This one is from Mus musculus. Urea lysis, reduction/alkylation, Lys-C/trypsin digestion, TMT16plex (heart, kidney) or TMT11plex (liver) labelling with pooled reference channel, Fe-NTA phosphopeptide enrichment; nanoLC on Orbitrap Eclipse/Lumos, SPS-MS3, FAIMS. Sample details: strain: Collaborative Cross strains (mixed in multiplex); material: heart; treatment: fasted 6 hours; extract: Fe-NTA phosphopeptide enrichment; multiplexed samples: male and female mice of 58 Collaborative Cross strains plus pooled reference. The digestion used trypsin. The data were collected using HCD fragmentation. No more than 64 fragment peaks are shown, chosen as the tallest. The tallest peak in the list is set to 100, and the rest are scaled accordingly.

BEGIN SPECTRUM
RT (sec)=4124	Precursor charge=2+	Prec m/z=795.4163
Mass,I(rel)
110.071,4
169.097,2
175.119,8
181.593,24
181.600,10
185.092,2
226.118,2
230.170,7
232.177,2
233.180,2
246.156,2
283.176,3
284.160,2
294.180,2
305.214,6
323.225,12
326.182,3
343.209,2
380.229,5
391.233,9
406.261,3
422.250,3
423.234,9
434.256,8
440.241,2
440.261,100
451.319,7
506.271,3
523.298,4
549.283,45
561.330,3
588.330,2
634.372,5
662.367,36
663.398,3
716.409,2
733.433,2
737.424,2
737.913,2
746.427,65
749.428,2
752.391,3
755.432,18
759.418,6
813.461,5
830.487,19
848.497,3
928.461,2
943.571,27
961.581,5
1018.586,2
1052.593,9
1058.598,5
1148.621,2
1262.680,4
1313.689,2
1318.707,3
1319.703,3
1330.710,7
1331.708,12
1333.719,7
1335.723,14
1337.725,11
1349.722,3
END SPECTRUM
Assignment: [TMTpro]-EDLPPLT[Phospho]PPAR
Match confidence: 0.99
PTMs: a TMTpro tag on the N-terminus and phosphorylation on T7
Formula: C62[13C]7H114N15[15N]2O23P
Calculated monoisotopic mass: 1588.8187 Da
Error: -0.4 ppm
Share of listed intensity explained: 63%
Protein match: 182 kDa tankyrase-1-binding protein (Tnks1bp1, P58871)
Position in protein: 125-135
Measured neutral mass: 1588.818 Da
Peaks accounted for: PA internal (169.097) | y1 (175.119) | y2 (246.156) | tag ion (305.214) | y3-NH3 (326.182) | y3 (343.209) | a1 (406.261) | y4-H2O (422.250) | y4-NH3 (423.234) | b1 (434.256) | y4 (440.261) | y5-H3PO4 (523.298) | b2 (549.283) | a3 (634.372) | b3 (662.367) | y7-H3PO4 (733.433) | precursor-H3PO4(2+) (746.427) | b4 (759.418) | y8-H3PO4 (830.487) | y8 (928.461) | y9-H3PO4 (943.571) | b7-H3PO4 (1052.593) | y10-H3PO4 (1058.598)